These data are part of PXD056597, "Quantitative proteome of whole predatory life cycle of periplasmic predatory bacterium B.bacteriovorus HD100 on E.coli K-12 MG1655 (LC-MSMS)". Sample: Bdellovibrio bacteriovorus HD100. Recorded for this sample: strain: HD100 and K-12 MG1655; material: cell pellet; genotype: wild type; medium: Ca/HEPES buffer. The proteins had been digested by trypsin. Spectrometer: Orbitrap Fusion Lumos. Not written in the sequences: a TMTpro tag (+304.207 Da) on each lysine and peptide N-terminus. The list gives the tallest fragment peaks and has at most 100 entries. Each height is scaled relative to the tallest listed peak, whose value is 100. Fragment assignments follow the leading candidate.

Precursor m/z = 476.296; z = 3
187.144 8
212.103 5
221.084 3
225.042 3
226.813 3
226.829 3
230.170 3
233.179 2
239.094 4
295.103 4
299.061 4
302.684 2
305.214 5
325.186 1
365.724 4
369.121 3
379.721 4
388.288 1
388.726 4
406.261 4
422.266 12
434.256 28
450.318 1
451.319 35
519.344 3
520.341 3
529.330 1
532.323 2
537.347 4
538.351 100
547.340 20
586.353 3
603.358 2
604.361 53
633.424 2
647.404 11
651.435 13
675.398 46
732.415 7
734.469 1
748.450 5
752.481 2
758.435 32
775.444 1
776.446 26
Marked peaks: y1+ +K (451.32); y2+ +S (538.35); y3+ +L (651.44); y4+ +T (752.48); b1+ +E (434.26); b2+ +L (547.34); b3+ +G (604.36); b4+ +A (675.40); b5+ +T (776.45); y2-H2O+ (520.34); y3-H2O+ (633.42); y4-H2O+ (734.47); b2-H2O+ (529.33); b3-H2O+ (586.35); b5-H2O+ (758.44); a1+ (406.26); a2+ (519.34); a4+ (647.40); a5+ (748.45); tag ion (305.21)
Call: ELGATLSK
Match confidence: tentative
Other contenders: EIGATLSK - tentative
The sequence fits with Ile and with Leu.
Observed mass: 1425.866 Da